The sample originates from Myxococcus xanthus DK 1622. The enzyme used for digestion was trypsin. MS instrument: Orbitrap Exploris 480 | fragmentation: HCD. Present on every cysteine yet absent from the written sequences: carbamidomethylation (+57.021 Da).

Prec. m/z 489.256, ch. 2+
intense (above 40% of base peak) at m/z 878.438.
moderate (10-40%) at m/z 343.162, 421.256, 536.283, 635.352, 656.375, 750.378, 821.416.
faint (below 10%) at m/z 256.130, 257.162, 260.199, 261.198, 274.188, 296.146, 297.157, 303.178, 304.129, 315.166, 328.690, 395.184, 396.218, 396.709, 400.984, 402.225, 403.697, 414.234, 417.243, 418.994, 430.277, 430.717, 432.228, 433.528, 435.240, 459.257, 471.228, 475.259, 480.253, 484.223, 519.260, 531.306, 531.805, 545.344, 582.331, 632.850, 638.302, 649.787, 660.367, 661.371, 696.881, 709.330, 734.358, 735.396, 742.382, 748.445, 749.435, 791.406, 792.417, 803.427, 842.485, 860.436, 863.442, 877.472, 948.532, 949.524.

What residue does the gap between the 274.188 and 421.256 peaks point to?
The interval measures 147.068 and matches phenylalanine (F), residue mass 147.068.

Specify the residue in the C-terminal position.
Arginine [R].

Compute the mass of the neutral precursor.
Subtract 1.00728 from the m/z and multiply the result by 2: 976.497 Da.

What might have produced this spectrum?
VGADVDFVR
Reliability: very strong
Other possibilities: none

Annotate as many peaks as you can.
878.438 y(8), 750.378 y(6), 635.352 y(5), 821.416 y(7), 536.283 y(4), 421.256 y(3), 343.162 b(4), 480.253 parent-H2O²⁺, 274.188 y(2), 315.166 a(4), 430.717 y(8)-H2O²⁺, 257.162 y(2)-NH3, 519.260 y(4)-NH3